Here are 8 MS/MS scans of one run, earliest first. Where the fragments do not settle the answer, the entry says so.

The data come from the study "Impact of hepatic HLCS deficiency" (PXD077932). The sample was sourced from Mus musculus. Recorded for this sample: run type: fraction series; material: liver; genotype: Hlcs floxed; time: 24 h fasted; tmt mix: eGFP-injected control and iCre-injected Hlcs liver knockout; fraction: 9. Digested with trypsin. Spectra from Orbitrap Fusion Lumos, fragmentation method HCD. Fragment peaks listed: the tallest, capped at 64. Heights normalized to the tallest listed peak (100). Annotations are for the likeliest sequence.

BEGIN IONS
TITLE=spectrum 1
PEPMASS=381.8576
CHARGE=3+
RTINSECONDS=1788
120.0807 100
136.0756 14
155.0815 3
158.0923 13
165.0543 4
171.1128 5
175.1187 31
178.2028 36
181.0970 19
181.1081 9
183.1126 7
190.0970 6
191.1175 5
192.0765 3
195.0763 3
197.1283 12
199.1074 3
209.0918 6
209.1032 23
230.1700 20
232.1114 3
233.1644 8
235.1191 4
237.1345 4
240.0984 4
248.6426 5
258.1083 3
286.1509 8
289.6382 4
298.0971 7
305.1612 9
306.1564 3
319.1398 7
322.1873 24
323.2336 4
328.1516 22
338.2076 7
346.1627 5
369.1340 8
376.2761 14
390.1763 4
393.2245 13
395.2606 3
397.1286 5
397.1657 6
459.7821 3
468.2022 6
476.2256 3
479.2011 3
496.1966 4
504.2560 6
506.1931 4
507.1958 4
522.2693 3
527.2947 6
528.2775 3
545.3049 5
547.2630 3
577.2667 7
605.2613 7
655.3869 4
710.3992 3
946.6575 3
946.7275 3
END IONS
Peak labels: no ion series assigned
Best candidate: no reliable match

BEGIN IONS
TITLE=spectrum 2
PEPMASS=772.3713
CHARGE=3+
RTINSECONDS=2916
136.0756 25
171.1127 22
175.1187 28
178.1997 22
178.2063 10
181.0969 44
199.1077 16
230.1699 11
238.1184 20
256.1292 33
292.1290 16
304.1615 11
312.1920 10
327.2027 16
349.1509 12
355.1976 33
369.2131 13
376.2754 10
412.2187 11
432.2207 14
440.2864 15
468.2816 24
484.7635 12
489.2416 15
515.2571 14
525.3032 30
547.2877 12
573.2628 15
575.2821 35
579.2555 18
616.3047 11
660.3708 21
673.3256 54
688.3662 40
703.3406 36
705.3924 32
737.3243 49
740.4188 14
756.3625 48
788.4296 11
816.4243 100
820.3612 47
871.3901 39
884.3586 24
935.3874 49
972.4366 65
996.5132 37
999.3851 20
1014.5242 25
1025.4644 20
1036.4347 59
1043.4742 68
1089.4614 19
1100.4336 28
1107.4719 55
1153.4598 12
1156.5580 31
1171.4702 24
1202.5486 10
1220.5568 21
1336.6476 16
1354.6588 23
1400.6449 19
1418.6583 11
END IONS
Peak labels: no ion series assigned
Best candidate: none found

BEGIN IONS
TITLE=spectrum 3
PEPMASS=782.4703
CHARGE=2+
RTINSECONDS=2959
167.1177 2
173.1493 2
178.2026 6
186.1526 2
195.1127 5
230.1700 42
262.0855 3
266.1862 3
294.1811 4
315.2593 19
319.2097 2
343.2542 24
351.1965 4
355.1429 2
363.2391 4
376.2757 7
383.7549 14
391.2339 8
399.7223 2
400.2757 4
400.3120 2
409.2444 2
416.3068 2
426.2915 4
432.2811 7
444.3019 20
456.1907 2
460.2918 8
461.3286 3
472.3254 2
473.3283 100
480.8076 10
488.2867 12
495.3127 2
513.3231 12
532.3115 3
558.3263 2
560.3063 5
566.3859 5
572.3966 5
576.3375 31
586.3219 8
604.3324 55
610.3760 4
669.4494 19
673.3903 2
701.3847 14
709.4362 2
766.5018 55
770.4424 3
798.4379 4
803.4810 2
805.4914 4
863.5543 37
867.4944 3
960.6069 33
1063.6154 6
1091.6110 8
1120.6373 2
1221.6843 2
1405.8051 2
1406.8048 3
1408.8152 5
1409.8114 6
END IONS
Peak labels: 376.2757 -> y1 +K[TMT6plex] | 473.3283 -> y2 +P | 572.3966 -> y3 +V | 669.4494 -> y4 +P | 766.5018 -> y5 +P | 383.7549 -> y5 2+ | 863.5543 -> y6 +P | 432.2811 -> y6 2+ | 960.6069 -> y7 +P | 480.8076 -> y7 2+ | 1120.6373 -> y8 +C[Carbamidomethyl] | 1221.6843 -> y9 +T | 343.2542 -> b1 +[TMT6plex]-I | 444.3019 -> b2 +T | 604.3324 -> b3 +C[Carbamidomethyl] | 701.3847 -> b4 +P | 798.4379 -> b5 +P | 1091.6110 -> b8 +PPV | 426.2915 -> b2-H2O | 586.3219 -> b3-H2O | 315.2593 -> a1 | 416.3068 -> a2 | 576.3375 -> a3 | 673.3903 -> a4 | 770.4424 -> a5 | 1063.6154 -> a8 | 167.1177 -> int PP-CO | 195.1127 -> int PP | 262.0855 -> int TC[Carbamidomethyl] | 294.1811 -> int PPV | 355.1429 -> int C[Carbamidomethyl]PP | 391.2339 -> int PPPV | 456.1907 -> int TC[Carbamidomethyl]PP | 488.2867 -> int PPPPV | 230.1700 -> intact tag
Best candidate: [TMT6plex]-ITC[Carbamidomethyl]PPPPVPK[TMT6plex]
Confidence: confident, 99%

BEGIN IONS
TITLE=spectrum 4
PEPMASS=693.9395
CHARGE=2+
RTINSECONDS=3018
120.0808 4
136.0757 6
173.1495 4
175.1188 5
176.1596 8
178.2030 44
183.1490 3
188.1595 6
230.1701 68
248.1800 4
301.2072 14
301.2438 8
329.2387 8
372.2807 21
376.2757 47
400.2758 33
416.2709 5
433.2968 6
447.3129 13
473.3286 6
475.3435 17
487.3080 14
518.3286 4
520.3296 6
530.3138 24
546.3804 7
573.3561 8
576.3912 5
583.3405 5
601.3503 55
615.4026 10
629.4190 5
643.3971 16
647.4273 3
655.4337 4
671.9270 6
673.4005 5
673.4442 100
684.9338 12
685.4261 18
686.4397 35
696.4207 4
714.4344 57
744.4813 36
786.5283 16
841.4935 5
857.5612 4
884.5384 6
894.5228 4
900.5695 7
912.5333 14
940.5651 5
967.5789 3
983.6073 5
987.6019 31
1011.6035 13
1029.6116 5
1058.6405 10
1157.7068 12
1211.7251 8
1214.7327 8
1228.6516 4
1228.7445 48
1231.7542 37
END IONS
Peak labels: 376.2757 -> y1 +K[TMT6plex] | 576.3912 -> y3 +SI | 673.4442 -> y4 +P | 786.5283 -> y5 +L | 987.6019 -> y7 +NS | 1058.6405 -> y8 +A | 329.2387 -> b1 +[TMT6plex]-V | 400.2758 -> b2 +A | 601.3503 -> b4 +NS | 714.4344 -> b5 +L | 1011.6035 -> b8 +PSI | 655.4337 -> y4-H2O | 583.3405 -> b4-H2O | 696.4207 -> b5-H2O | 301.2438 -> a1 | 372.2807 -> a2 | 573.3561 -> a4 | 686.4397 -> a5 | 983.6073 -> a8 | 684.9338 -> p-H2O 2+ | 685.4261 -> p-NH3 2+ | 230.1701 -> intact tag
Best candidate: [TMT6plex]-VANSLPSIK[TMT6plex]
Confidence: tentative, 55%
Not ruled out: anything else - tentative, 45%

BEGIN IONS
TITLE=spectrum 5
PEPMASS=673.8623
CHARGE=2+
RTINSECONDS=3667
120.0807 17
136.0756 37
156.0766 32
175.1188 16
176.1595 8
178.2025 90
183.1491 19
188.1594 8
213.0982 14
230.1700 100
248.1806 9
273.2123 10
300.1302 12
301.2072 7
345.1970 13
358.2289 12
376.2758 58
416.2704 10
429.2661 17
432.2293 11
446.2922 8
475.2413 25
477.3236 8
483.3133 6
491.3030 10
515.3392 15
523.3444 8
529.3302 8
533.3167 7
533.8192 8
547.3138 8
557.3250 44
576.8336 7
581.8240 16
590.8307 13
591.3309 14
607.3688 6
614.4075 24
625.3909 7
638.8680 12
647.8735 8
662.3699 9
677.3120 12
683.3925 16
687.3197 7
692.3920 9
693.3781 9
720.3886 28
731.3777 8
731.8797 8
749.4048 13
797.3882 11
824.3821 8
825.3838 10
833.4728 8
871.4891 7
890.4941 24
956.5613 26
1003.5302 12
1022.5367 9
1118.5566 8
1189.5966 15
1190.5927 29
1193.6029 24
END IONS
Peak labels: 376.2758 -> y1 +K[TMT6plex] | 523.3444 -> y2 +F | 345.1970 -> b1 +[TMT6plex]-D | 432.2293 -> b2 +S | 677.3120 -> b4 +MN | 824.3821 -> b5 +F | 120.0807 -> imm(F) | 230.1700 -> intact tag
Best candidate: [TMT6plex]-DSMNFFK[TMT6plex]
Confidence: fairly confident, 90%

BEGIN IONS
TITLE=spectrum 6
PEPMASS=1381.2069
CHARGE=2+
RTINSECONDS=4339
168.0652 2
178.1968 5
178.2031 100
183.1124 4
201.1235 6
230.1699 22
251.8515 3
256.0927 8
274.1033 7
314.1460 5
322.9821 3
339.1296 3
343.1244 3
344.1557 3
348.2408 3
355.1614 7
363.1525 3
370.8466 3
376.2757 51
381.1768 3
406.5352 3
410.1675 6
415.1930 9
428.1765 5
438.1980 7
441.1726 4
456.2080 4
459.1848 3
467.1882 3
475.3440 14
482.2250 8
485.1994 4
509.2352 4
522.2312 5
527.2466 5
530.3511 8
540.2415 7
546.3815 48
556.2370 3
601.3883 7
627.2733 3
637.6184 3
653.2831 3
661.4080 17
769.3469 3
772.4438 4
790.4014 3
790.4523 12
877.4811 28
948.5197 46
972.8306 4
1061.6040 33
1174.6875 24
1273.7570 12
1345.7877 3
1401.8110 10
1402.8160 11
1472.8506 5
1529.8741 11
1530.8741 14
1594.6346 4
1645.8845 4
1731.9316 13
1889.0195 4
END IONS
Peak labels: no ion series assigned
Best candidate: no confident match

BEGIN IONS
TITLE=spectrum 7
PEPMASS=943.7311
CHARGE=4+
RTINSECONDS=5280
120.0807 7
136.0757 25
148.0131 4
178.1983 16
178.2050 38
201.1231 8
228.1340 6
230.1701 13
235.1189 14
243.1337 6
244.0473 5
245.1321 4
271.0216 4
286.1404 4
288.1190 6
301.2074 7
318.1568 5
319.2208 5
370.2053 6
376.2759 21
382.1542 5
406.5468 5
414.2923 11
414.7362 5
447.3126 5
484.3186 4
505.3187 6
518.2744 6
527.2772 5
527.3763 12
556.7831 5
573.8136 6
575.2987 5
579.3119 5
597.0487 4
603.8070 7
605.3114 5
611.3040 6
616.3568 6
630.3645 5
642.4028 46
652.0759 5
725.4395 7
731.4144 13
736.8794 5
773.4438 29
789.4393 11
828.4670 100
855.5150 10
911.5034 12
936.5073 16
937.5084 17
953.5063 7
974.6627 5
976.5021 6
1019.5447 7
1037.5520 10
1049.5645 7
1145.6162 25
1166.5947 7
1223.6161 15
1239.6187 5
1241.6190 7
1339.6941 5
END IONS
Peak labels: 376.2759 -> y1 +K[TMT6plex] | 505.3187 -> y2 +E | 731.4144 -> y4 +PE | 828.4670 -> y5 +P | 414.7362 -> y5 2+ | 556.7831 -> y7 2+ +HM[Oxidation] | 605.3114 -> y8 2+ +P | 301.2074 -> b1 +[TMT6plex]-A | 414.2923 -> b2 +I | 527.3763 -> b3 +I | 642.4028 -> b4 +D | 773.4438 -> b5 +M | 936.5073 -> b6 +Y | 1037.5520 -> b7 +T | 1166.5947 -> b8 +E | 1223.6161 -> b9 +G | 616.3568 -> y3-H2O | 911.5034 -> y6-CH4SO | 1145.6162 -> y8-CH4SO | 1019.5447 -> b7-H2O | 228.1340 -> int GVA | 235.1189 -> int PH | 243.1337 -> int LE | 286.1404 -> int EGV | 288.1190 -> int TEG | 382.1542 -> int PHM[Oxidation] | 136.0757 -> imm(Y) | 230.1701 -> intact tag | 937.5084 -> b6 M+1
Best candidate: [TMT6plex]-AIIDMYTEGVADLEIM[Oxidation]ILYYPHM[Oxidation]PPEEK[TMT6plex]
Confidence: confident, 99%

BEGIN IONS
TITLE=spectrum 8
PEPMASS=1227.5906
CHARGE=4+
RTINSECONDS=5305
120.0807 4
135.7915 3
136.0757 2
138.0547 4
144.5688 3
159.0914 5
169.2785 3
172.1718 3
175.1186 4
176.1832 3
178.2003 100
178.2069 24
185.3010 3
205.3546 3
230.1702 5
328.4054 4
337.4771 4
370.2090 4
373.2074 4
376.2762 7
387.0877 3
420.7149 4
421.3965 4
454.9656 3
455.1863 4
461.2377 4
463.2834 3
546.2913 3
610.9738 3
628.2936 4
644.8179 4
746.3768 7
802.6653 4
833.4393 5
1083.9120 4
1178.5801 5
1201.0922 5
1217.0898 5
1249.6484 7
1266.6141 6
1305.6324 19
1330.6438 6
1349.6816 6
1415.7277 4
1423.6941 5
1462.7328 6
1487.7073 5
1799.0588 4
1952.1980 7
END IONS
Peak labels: no ion series assigned
Best candidate: unassigned